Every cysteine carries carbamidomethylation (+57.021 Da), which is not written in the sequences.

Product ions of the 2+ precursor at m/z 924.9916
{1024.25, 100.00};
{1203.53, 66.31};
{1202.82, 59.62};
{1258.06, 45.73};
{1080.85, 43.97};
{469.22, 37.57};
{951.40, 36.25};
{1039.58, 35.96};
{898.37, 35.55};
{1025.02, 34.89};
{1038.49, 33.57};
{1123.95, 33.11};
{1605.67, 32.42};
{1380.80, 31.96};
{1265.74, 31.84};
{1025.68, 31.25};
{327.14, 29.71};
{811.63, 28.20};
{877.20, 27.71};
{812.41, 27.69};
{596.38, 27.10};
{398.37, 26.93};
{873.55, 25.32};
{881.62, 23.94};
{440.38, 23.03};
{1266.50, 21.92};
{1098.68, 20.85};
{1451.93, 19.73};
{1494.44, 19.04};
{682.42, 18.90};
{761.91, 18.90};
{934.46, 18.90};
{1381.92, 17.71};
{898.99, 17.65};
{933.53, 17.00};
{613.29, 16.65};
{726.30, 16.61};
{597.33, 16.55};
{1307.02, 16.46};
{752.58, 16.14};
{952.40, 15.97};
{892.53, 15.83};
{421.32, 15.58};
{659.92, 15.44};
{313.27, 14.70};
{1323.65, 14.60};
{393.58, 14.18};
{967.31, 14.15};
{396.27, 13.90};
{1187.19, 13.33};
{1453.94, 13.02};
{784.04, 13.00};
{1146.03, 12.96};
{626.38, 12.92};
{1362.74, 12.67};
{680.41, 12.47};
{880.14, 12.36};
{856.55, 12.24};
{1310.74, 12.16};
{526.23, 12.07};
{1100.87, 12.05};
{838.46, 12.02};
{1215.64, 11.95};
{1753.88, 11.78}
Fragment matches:
| m/z | ion |
|---|---|
| 327.14 | b4 |
| 398.37 | b5 |
| 469.22 | b6 |
| 526.23 | b7 |
| 680.41 | b9 |
| 726.30 | y15(2+) |
| 761.91 | y16(2+) |
| 811.63 | y7 |
| 838.46 | b11 |
| 898.37 | y8 |
| 933.53 | b12-H2O |
| 951.40 | b12 |
| 952.40 | b12 M+1 |
| 1038.49 | b13 |
| 1098.68 | y10 |
| 1323.65 | y13 |
| 1362.74 | y14-H2O |
| 1380.80 | y14 |
| 1381.92 | y14 M+1 |
| 1451.93 | y15 |
| 1605.67 | b18 |
Candidate peptides: {"[+42.0106]-AAAAAAGPGASLSPDELLPK": "almost certain, 99%"}
Mods: acetylation on the N-terminus
Molecular formula: C81H133N21O28
Calculated mass: 1847.9629 Da
Cleavages seen: 10 of 19
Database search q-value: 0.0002

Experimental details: The sample was taken from Sus scrofa domesticus. Recorded for this sample: strain: Pietrain; material: epididymal spermatozoa; health: mature fertile; fraction: gel band 15; extract: SDS extraction, SDS-PAGE in-gel tryptic digest. Protein cleavage by trypsin. MS instrument: LTQ Orbitrap Velos | fragmentation: CID. Fragment masses are of low resolution, good to about 0.5 m/z.